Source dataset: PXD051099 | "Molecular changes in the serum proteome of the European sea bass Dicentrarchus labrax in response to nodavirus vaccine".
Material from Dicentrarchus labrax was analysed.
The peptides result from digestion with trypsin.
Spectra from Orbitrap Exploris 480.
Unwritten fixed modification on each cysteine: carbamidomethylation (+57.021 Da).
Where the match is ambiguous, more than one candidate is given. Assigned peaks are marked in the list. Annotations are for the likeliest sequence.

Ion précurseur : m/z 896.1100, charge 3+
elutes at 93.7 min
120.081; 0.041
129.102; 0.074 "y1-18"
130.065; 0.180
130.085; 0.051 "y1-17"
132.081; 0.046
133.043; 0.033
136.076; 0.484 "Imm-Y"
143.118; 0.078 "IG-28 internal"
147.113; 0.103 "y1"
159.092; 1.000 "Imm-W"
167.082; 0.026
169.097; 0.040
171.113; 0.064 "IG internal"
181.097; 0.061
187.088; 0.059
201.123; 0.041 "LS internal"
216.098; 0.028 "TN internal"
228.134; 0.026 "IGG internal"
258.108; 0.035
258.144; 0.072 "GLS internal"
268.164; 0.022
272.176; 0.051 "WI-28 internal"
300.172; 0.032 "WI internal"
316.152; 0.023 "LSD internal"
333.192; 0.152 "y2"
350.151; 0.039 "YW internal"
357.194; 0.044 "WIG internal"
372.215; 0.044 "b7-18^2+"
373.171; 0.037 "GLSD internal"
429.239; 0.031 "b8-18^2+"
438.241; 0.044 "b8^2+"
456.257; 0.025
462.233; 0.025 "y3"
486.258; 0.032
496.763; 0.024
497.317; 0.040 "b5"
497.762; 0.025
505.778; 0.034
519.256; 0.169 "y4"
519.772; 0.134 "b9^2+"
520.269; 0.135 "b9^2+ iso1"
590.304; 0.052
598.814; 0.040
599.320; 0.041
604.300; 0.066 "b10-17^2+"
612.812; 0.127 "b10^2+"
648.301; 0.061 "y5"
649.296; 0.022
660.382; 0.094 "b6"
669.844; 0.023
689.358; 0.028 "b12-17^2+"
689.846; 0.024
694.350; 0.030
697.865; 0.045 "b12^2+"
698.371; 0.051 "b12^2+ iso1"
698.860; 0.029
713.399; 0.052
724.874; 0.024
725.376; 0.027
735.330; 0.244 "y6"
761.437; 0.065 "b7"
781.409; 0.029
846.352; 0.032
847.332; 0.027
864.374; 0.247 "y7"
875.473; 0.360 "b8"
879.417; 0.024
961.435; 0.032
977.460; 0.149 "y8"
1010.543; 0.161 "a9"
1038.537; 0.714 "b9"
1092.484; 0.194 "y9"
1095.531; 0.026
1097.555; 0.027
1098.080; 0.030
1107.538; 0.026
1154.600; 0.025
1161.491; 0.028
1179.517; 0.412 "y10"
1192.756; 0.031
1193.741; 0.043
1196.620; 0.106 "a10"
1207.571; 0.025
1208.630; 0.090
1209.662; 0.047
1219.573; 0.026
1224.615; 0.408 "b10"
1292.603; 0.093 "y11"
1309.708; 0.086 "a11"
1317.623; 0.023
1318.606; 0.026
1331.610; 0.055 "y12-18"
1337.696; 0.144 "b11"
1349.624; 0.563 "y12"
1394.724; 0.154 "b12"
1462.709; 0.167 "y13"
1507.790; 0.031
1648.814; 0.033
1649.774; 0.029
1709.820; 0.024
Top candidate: RIGGLYTNYWIGLSDIESEGEWK
Estimated probability: 0.99
PTMs: none | Precursor mass error: +0.3 ppm | Source protein: C-type lectin domain-containing protein (LOC127366840, A0A8C4DX03) | Location: 129-151 | Taxon: Dicentrarchus labrax | Residues whose order the peaks leave open: R1-L5